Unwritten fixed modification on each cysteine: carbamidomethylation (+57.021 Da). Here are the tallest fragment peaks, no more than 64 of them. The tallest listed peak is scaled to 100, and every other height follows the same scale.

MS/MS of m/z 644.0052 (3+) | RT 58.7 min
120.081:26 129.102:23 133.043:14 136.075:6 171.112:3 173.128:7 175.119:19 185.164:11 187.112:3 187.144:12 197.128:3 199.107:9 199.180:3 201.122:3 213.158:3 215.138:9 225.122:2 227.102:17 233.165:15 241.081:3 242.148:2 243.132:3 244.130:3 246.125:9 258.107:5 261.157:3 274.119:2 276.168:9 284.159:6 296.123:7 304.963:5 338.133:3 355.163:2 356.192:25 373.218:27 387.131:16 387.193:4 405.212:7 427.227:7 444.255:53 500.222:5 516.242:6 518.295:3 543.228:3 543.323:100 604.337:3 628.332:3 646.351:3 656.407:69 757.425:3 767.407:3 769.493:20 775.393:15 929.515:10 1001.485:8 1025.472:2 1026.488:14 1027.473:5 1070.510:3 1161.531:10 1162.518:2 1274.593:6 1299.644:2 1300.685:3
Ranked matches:
* FKELQEPECIIVAPTR - 98%
Molecular formula: C86H140N22O26S; Bonds covered: 12 of 15; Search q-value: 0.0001; Taxon: Mus musculus; Precursor neutral mass: 1928.994 Da; Order not shown by the fragments: F1-K2, P7-E8, P14-T15
Ion assignments: immonium F 120.081, immonium C(cam) 133.043, int. VA 171.112, y1 175.119, int. IV-CO 185.164, y3^2 187.112, int. PT 199.107, int. IV 213.158, int. EL-CO 215.138, int. EL-H2O 225.122, int. EP 227.102, int. LQ 242.148, int. EL 243.132, int. CI-CO 246.125, int. QE 258.107, int. CI 274.119, b2 276.168, y3-NH3 356.192, y3 373.218, int. PEC 387.131, b3 405.212, y4-NH3 427.227, y4 444.255, b4 518.295, y5 543.323, b5 646.351, y6 656.407, y7 769.493, b6 775.393, y8 929.515, b8 1001.485, b9 1161.531, b10 1274.593

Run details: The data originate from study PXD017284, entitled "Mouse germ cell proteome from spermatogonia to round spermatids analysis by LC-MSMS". Material from Mus musculus was analysed. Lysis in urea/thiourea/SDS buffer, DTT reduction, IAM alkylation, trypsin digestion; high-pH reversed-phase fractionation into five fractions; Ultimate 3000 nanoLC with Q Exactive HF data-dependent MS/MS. The sample: material: male germ cells; fraction: fraction 2. Enzymatic digestion was performed using trypsin. For these measurements the instrument was Q Exactive HF and fragmentation was done by HCD.